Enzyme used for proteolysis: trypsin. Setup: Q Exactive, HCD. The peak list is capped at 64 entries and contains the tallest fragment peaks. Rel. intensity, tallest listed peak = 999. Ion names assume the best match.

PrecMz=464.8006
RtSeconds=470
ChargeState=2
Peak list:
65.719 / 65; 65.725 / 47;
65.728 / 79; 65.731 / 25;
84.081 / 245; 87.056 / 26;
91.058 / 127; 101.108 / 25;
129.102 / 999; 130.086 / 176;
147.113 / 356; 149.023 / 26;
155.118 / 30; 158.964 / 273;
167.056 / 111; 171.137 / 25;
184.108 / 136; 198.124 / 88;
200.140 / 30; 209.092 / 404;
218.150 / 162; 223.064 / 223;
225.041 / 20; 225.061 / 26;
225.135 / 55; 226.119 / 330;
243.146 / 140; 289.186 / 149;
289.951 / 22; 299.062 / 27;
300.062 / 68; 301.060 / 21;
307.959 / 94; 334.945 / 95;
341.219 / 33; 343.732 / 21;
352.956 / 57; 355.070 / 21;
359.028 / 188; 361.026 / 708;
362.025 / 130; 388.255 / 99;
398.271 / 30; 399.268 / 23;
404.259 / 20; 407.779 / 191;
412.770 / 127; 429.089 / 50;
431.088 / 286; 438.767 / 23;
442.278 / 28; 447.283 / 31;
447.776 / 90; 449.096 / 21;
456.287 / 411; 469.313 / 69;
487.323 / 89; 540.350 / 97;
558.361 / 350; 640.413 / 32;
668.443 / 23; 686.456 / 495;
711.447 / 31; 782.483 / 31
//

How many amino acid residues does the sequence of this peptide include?
9 residues in total.

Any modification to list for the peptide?
No modifications to list.

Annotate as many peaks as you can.
147.113 y1 +K | 218.150 y2 +A | 289.186 y3 +A | 388.255 y4 +V | 487.323 y5 +V | 558.361 y6 +A | 686.456 y7 +K | 343.732 y7++ | 407.779 y8++ +K | 243.146 b2 +NK | 442.278 b4 +KA | 640.413 b6 +VV | 711.447 b7 +A | 782.483 b8 +A | 129.102 y1-H2O | 130.086 y1-NH3 | 200.140 y2-H2O | 399.268 y8-NH3++ | 225.135 b2-H2O | 226.119 b2-NH3 | 87.056 a1 | 456.287 parent-NH3++ | 341.219 int AVVA | 84.081 immonium K-NH3 | 101.108 immonium K

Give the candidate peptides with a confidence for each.
NKKAVVAAK (0.99)

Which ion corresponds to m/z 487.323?
Ion: y5. m/z: 487.323. Corresponds to the last 5 residues (VVAAK), charge 1+.